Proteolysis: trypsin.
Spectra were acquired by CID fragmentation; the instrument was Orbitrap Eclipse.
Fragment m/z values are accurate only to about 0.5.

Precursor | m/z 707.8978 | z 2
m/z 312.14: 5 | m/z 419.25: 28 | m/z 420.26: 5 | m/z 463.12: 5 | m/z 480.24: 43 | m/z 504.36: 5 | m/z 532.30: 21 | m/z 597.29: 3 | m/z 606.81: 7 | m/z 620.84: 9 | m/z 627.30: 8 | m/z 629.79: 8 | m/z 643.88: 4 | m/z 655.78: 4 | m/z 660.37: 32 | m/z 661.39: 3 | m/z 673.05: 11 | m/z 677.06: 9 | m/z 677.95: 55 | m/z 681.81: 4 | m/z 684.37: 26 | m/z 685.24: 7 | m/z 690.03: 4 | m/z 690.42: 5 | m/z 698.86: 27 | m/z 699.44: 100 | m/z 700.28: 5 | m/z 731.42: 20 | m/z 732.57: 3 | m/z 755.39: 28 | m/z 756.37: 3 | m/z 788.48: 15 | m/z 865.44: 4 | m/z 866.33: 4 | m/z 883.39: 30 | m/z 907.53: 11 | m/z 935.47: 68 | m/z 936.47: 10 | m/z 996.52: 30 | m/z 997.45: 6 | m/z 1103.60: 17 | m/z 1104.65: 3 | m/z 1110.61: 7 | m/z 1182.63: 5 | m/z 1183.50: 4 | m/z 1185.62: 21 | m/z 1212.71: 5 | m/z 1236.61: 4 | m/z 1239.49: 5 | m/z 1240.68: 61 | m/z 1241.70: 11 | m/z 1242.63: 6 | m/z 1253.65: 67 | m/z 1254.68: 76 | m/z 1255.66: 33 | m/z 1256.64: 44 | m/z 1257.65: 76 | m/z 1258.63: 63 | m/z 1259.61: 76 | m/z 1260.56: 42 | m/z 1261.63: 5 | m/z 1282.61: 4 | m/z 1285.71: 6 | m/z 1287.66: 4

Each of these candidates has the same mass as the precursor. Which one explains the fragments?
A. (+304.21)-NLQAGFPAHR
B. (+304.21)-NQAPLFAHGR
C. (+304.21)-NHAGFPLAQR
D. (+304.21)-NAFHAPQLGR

Best fit: A
Matched b and y fragment ions: 16 for A, 6 for B, 8 for C and 6 for D.

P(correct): 99%
Peak labels: 312.14 y2, 480.24 y4, 627.30 y5, 684.37 y6, 755.39 y7, 883.39 y8, 996.52 y9, 419.25 b1, 532.30 b2, 660.37 b3, 731.42 b4, 788.48 b5, 935.47 b6, 1103.60 b8, 1240.68 b9, 620.84 b9++, 865.44 y8-H2O, 504.36 a2, 907.53 a6, 1212.71 a9, 698.86 p-H2O++, 420.26 b1 isotope, 661.39 b3 isotope, 685.24 y6 isotope, 732.57 b4 isotope, 756.37 y7 isotope, 936.47 b6 isotope, 997.45 y9 isotope, 1104.65 b8 isotope, 1241.70 b9 isotope